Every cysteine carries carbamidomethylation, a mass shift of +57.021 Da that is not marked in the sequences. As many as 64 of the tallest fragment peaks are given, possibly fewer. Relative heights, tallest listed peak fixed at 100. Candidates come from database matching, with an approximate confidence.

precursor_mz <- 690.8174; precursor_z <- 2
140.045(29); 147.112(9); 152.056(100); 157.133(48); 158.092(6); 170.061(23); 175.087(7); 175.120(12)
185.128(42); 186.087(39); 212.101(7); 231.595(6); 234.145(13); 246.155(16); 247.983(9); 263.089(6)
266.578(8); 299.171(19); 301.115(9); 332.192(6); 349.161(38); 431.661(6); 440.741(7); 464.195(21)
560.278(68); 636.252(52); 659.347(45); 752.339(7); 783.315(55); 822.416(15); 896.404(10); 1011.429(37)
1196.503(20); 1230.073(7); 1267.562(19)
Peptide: IANADLFGDDDSK 0.99
Chemical formula: C58H89N15O24 | Mass error: -0.2 ppm | Bonds covered: 10 of 12 | Organism: Caenorhabditis elegans | Precursor neutral mass: 1379.620 Da | Stretches of unproven order: G8-D9
Annotation:
* 147.112 = y1
* 157.133 = a2
* 158.092 = internal-AN-CO
* 185.128 = b2
* 186.087 = internal-AN
* 234.145 = y2
* 299.171 = b3
* 301.115 = internal-NAD
* 464.195 = y4
* 636.252 = y6
* 783.315 = y7
* 896.404 = y8
* 1011.429 = y9
* 1196.503 = y11
* 1267.562 = y12

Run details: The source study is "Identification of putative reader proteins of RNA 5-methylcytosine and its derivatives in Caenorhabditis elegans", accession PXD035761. The sample was sourced from Caenorhabditis elegans. Sample details: material: whole worm lysate, RNA bait pulldown; time: gravid adult; medium: NGM plates with E. coli HB101. Protease used: trypsin. Note that the instrument was Q Exactive. Where isotope peaks gave a fragment's charge, it was converted to its singly charged m/z.